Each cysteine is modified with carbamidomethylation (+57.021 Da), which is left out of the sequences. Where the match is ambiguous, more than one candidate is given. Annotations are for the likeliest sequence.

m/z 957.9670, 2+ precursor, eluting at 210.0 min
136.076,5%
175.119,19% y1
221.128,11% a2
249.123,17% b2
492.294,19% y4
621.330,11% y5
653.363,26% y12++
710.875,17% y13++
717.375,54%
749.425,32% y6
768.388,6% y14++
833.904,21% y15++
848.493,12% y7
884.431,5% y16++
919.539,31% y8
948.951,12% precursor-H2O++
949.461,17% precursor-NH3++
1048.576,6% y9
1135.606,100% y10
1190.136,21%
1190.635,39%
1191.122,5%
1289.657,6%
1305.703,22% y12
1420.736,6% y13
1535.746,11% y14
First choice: FTMDDGLSEAVKEAFVR [very high]
Calculated monoisotopic mass: 1913.9193 Da
Explained intensity: 75%
Backbone bonds with an ion: 13 of 16
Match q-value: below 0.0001
Neutral mass: 1913.919 Da

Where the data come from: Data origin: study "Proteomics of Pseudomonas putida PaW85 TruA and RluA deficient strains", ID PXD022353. Sample source (organism): Pseudomonas putida KT2440. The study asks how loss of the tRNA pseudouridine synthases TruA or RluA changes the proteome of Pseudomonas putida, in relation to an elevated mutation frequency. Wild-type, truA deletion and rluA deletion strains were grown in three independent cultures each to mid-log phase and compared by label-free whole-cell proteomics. Experimental condition: strain: PaW85 (KT2440 isogenic); material: whole cells; genotype: truA deletion; medium: M9 glucose + casamino acids; time: mid-log phase. Digestion protease: trypsin. Measurements were performed with LTQ Orbitrap XL as the instrument.